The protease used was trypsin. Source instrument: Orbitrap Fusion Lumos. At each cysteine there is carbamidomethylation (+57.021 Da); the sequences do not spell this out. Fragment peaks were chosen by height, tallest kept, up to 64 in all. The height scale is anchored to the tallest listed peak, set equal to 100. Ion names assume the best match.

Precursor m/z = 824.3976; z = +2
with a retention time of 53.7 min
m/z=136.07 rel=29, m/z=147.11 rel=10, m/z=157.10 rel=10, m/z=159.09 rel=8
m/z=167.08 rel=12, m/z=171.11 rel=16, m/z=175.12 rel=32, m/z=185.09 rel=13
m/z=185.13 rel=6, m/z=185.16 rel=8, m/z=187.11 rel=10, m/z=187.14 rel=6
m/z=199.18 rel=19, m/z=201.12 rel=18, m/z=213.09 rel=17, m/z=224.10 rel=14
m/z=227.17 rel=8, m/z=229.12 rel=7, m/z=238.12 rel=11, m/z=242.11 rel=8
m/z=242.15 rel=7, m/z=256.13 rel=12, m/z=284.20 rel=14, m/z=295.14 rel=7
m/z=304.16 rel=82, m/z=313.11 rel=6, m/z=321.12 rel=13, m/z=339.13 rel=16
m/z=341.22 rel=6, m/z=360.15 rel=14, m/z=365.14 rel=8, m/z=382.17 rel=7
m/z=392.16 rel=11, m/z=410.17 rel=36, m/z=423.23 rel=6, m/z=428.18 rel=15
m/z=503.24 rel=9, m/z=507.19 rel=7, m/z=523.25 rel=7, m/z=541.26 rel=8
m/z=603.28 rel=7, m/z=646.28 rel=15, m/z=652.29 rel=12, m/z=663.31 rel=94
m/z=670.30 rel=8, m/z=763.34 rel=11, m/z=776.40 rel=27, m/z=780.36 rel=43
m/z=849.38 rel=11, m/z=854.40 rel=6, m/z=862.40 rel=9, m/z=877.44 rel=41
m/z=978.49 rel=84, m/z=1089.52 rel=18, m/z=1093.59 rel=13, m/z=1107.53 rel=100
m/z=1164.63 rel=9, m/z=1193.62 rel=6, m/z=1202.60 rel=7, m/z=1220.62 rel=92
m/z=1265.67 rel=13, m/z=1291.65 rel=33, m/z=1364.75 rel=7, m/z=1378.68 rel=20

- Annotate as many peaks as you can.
  175.12	y1
304.16	y2
663.31	y5
776.40	y6
877.44	y7
978.49	y8
1107.53	y9
1220.62	y10
1291.65	y11
1378.68	y12
428.18	b5
541.26	b6
670.30	b7
646.28	y5-NH3
1089.52	y9-H2O
1202.60	y10-H2O
339.13	b4-H2O
410.17	b5-H2O
523.25	b6-H2O
652.29	b7-H2O
242.11	a3
157.10	int. PS-CO
167.08	int. PS-H2O
185.09	int. PS
185.13	int. AL
238.12	int. PSA-H2O
256.13	int. PSA
360.15	int. PFD

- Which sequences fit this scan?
  - DGPSALETTLPFDER [confident]

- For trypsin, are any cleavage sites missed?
  There are none.